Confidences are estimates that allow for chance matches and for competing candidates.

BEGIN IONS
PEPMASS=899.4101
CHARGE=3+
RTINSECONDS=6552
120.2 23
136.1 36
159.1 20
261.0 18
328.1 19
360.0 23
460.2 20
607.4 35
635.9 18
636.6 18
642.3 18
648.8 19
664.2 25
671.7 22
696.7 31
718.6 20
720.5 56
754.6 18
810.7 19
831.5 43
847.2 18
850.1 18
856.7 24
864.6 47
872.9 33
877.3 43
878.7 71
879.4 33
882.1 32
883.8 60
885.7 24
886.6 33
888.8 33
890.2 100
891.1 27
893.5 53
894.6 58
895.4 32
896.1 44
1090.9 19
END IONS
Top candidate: LFFDDMHDTGIYGWDYLFDLGR 90%
Modified residues: none | Monoisotopic mass: 2695.2053 Da | Explained intensity: 29% | Order not shown by the fragments: L1-F2, F3-H7, D8-W14, D19-R22
Peak identities: y(4) = 460.2, y(5) = 607.4, y(6) = 720.5, y(7) = 883.8, y(15)++ = 896.1, b(2) = 261.0, b(14)++ = 850.1, parent-H2O+++ = 893.5, immonium F = 120.2, immonium Y = 136.1, immonium W = 159.1

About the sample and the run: The sample comes from Methylorubrum extorquens PA1. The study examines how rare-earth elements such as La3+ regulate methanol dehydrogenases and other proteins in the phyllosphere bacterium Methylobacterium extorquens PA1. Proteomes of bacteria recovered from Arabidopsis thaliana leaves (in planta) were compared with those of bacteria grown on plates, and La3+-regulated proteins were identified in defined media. Experimental condition: strain: PA1; material: bacterial cells. The proteins were cleaved with trypsin. MS2 spectra: HCD, acquired on Orbitrap Fusion. MS2 resolution: low (0.5 m/z tolerance).